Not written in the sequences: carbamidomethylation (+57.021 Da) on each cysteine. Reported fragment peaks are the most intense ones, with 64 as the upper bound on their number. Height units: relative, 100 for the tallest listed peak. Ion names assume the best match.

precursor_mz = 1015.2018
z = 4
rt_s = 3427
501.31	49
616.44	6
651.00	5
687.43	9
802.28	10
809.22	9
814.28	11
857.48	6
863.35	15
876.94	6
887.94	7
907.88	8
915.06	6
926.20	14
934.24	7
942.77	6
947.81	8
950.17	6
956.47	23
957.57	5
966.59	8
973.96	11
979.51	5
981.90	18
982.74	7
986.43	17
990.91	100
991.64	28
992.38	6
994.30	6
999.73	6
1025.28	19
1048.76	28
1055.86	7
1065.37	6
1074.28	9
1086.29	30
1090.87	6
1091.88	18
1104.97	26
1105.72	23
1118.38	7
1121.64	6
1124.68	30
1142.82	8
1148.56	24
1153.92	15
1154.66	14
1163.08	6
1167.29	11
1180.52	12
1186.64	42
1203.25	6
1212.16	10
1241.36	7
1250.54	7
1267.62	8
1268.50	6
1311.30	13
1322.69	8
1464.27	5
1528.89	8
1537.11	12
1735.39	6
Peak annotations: y(5) = 501.31; y(6) = 616.44; y(7) = 687.43; y(8) or y(22)^3 = 802.28; b(14)-H3PO4^2 = 814.28; b(7) = 857.48; b(14)^2 = 863.35; b(16)-H3PO4^2 = 942.77; b(15)^2 = 956.47; y(18)^2 = 981.90; y(10) = 986.43; precursor-H3PO4^4 = 990.91; b(17)-H3PO4^2 = 999.73; y(20)-H3PO4^2 = 1025.28; b(17)^2 or b(26)^3 = 1048.76; b(18)-H3PO4^2 = 1055.86; y(20)^2 = 1074.28; b(27)^3 = 1086.29; b(18)^2 = 1104.97; b(19)-H3PO4^2 = 1105.72; y(21)-H3PO4^2 = 1118.38; b(28)^3 = 1124.68; b(19)^2 = 1154.66; b(20)-H3PO4^2 = 1163.08; y(21)^2 = 1167.29; b(30)^3 = 1186.64; b(20)^2 = 1212.16; b(10)-H2O = 1250.54; b(22)-H3PO4^2 = 1311.30; b(25)^2 = 1537.11
Best candidate: VCGHCQDS[Phospho]PFKEEAWALLVDES[Phospho]PQKALDADPGSLK (confidence 99%)
Mass error: +2.6 ppm; Explained intensity: 65%; Source protein: Uncharacterized protein C3orf62 homolog (Q9D9C7); Protein positions: 188-222; Taxon: Mus musculus; Measured neutral mass: 4056.778 Da; Order taken from the database: V1-D7, S8-A14, A16-L17, E21-K25, A26-L27, P31-K35

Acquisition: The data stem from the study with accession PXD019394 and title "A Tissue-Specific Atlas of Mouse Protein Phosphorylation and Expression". The sample was sourced from Mus musculus. Conditions of this sample: run type: fraction series; material: testis; extract: phosphopeptides, SCX-IMAC enrichment; fraction: 10. Protease used: trypsin. Fragmentation: CID; instrument: LTQ Orbitrap. Fragment tolerance: 0.5 m/z.